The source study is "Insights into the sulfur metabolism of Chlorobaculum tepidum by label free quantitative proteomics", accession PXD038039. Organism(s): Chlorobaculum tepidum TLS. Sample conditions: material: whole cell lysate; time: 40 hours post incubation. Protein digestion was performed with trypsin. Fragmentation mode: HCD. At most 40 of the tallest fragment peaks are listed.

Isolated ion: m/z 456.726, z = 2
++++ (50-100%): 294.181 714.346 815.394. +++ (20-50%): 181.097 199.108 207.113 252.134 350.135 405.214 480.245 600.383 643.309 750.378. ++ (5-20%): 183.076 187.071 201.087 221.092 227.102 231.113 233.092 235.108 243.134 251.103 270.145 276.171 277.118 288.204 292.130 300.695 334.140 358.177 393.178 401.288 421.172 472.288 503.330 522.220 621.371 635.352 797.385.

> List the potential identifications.
PTAYGEFK, 99%

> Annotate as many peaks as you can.
  294.181 y2
  815.394 y7
  714.346 y6
  480.245 y4
  643.309 y5
  350.135 internal YGE
  199.108 b2
  181.097 b2-H2O
  252.134 b3-H2O
  405.214 y3-H2O
  207.113 internal AY-CO
  276.171 y2-H2O
  221.092 internal YG
  421.172 internal AYGE
  235.108 internal AY
  270.145 b3
  292.130 internal AYG
  393.178 internal TAYG
  187.071 internal GE
  334.140 internal GEF
  277.118 internal EF
  797.385 y7-H2O

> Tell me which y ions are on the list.
y2, y4, y5, y6 and y7.

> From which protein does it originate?
Riboflavin biosynthesis protein RibBA (ribBA, Q8KC35), residues 220 to 227.

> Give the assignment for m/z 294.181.
The peak at m/z 294.181 is assigned to y2, which represents the last 2 residues (FK), charge 1+.